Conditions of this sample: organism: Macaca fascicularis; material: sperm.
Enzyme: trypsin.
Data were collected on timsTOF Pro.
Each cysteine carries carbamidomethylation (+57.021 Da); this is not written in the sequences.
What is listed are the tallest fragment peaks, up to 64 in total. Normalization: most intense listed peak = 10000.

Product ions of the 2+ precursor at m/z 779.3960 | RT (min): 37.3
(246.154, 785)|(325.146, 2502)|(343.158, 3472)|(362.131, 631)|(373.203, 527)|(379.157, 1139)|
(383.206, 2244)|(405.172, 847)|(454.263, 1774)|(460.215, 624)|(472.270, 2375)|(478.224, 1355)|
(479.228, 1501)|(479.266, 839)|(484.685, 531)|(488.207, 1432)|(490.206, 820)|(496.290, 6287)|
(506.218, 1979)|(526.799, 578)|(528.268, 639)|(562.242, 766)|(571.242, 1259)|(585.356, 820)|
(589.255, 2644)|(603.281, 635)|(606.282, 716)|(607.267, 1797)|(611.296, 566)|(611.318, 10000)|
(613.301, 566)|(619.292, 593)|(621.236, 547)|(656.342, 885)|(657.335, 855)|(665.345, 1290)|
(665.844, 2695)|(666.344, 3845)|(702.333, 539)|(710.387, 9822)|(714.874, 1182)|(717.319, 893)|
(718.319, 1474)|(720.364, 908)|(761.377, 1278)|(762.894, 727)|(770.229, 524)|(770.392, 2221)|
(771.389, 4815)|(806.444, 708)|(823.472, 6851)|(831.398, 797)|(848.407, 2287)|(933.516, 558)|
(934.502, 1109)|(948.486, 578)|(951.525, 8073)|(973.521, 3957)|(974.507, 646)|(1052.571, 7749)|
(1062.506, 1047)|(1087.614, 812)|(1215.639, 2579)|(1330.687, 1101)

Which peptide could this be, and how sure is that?
EVNYTQLVDLHAR, probability 99%

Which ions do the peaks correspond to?
y2 (246.154); b3-18 (325.146); b3 (343.158); int(NYT) (379.157); y3 (383.206); a4 (478.224); y4-17 (479.266); b4-18 (488.207); y4 (496.290); b4 (506.218); y9(2+) (526.799); b5-18 (589.255); b5 (607.267); y5 (611.318); y11-18(2+) (656.342); y11(2+) (665.345); y6 (710.387); y12(2+) (714.874); b6-18 (717.319); precursor-18(2+) (770.392); y7-17 (806.444); y7 (823.472); b7 (848.407); y8-18 (933.516); y8-17 (934.502); y8 (951.525); y9 (1052.571); b9 (1062.506); y10 (1215.639)

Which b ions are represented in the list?
b3, b4, b5, b7 and b9.